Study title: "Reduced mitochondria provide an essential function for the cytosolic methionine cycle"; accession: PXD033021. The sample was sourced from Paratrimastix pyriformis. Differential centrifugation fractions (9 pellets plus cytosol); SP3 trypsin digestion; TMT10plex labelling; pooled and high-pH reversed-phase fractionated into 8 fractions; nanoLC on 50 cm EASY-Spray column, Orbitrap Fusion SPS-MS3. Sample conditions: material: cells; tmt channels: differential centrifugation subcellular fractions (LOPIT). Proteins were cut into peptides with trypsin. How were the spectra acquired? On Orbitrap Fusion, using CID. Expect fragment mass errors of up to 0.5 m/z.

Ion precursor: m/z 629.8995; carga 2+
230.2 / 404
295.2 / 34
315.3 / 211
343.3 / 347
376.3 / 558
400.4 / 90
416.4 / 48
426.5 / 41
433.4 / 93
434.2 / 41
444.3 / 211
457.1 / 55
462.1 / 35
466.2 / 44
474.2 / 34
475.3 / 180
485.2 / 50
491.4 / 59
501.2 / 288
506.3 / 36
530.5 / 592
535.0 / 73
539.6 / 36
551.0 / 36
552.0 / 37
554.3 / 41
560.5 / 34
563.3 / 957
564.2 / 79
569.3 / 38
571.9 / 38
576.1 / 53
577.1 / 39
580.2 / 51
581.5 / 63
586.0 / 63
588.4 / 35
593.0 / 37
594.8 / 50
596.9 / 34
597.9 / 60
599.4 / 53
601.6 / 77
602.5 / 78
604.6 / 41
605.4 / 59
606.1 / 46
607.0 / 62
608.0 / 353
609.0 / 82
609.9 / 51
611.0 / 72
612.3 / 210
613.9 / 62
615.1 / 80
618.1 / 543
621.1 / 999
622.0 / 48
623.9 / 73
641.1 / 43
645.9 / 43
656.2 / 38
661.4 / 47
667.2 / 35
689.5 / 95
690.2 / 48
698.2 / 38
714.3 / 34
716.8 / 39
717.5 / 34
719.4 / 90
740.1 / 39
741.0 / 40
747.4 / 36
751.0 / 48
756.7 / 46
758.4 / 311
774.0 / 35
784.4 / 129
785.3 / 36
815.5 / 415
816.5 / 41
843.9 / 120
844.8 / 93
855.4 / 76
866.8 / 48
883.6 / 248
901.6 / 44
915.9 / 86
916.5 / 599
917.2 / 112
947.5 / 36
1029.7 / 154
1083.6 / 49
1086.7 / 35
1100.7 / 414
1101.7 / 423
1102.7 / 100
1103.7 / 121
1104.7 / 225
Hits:
* (tmt)-LTGPWVK(tmt) (99%)
Modified residues: a TMT 6/10/11-plex tag on the N-terminus and a TMT 6/10/11-plex tag on K7
Molecular formula: C55[13C]8H101N11[15N]2O13
Precursor error: -0.5 ppm
Source protein: Threonine aldolase (PAPYR_2515, A0ABQ8USL0)
Location: 262-268
Species: Paratrimastix pyriformis
Observed mass: 1257.784 Da
Residues the ladder does not order: none
Assigned peaks: 315.3 a1 | 343.3 b1 | 376.3 y1 | 416.4 a2 | 444.3 b2 | 475.3 y2 | 501.2 b3 | 621.1 precursor-H2O²⁺ | 661.4 y3 | 758.4 y4 | 784.4 b5 | 785.3 b5 isotope | 815.5 y5 | 816.5 y5 isotope | 883.6 b6 | 916.5 y6